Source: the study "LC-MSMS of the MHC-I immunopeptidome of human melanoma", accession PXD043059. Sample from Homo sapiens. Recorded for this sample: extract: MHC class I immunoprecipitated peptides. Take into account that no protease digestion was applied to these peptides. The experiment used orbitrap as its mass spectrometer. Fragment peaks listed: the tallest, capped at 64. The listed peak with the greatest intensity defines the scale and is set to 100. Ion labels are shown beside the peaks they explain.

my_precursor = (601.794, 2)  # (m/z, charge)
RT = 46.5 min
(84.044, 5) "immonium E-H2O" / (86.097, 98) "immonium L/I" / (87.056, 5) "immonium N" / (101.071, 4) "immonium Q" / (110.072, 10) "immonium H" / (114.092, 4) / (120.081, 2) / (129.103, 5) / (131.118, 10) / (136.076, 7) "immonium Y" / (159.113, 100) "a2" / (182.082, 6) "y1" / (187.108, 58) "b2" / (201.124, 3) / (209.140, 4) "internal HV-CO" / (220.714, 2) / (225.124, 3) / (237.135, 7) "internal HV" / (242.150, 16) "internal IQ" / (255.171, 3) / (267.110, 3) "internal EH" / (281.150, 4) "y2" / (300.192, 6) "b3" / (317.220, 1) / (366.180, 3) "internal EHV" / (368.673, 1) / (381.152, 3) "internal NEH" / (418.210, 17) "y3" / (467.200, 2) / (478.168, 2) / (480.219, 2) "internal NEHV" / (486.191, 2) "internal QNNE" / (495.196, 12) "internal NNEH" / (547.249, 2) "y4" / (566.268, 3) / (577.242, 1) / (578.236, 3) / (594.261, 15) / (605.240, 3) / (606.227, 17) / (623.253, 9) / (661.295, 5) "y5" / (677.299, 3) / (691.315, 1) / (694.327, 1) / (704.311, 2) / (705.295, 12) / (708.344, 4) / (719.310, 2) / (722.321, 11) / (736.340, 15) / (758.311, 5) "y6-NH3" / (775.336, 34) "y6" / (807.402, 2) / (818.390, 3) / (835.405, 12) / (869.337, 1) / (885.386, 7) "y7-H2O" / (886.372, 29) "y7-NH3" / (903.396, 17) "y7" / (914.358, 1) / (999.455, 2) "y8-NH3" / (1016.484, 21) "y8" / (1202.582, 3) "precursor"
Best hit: SVIQNNEHVY (0.99)
PTMs: none
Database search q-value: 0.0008
Order not shown by the fragments: S1-V2